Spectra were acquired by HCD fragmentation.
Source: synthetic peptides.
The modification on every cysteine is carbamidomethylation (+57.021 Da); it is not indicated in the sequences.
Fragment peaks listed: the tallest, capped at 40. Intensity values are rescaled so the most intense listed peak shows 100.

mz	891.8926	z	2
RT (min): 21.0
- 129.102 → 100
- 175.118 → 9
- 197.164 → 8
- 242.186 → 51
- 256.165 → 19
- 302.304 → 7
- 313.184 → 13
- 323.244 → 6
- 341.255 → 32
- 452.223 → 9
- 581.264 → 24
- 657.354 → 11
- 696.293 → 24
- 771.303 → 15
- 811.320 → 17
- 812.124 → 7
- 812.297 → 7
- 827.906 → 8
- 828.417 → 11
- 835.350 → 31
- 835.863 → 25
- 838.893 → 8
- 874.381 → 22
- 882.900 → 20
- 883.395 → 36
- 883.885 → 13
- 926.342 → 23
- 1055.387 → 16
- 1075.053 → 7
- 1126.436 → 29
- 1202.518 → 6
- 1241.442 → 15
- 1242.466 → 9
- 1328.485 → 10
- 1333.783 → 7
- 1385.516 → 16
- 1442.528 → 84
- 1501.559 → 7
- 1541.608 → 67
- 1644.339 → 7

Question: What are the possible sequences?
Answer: LKVGGSDAEDDDEYNR
Probability correct: 99%

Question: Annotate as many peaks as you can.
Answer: y1 = 175.118, b2 = 242.186, b3-H2O = 323.244, b3 = 341.255, y3 = 452.223, y4 = 581.264, b7 = 657.354, y5 = 696.293, y14(2+) = 771.303, y6 = 811.320, y15(2+) = 835.350, parent-H2O(2+) = 882.900, parent-H2O(2+) M+1 = 883.395, y7 = 926.342, y8 = 1055.387, y9 = 1126.436, b12 = 1202.518, y10 = 1241.442, y11 = 1328.485, y12 = 1385.516, y13 = 1442.528, y14 = 1541.608

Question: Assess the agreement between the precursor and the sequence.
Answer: Expected m/z 891.8925; deviation +0.1 ppm.